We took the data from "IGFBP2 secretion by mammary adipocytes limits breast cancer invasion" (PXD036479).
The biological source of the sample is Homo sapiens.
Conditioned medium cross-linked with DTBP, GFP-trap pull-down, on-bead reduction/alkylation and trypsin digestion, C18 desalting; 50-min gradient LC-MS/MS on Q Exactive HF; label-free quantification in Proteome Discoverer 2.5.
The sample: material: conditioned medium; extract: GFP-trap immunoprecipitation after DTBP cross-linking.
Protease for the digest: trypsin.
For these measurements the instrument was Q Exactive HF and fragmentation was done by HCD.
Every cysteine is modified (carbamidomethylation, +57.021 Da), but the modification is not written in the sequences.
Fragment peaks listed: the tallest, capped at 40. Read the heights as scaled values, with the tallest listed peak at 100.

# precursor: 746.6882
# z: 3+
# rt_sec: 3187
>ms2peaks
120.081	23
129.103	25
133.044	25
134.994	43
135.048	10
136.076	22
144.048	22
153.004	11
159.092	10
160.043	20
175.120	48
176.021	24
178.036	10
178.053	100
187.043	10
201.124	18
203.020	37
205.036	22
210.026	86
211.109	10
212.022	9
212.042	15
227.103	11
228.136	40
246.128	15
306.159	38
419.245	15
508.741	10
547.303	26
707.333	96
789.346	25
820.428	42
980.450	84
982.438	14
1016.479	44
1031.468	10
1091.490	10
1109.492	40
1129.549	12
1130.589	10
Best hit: VQLKDMGEDLECLCQIMR
Match confidence: 99%
Formula: C91H156N26O31S4 | Calculated monoisotopic mass: 2237.0313 Da | Explained intensity: 47% | Bonds covered: 10 of 17 | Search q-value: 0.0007 | Precursor neutral mass: 2237.043 Da
Fragment assignments:
707.333 → y5+
980.450 → y7+
175.120 → y1+
1016.479 → b9+
820.428 → y6+
1109.492 → y8+
228.136 → b2+
306.159 → y2+
547.303 → y4+
133.044 → imm. C(cam)
419.245 → y3+
1129.549 → b10+
211.109 → b2-NH3+
1091.490 → y8-H2O+
508.741 → b9++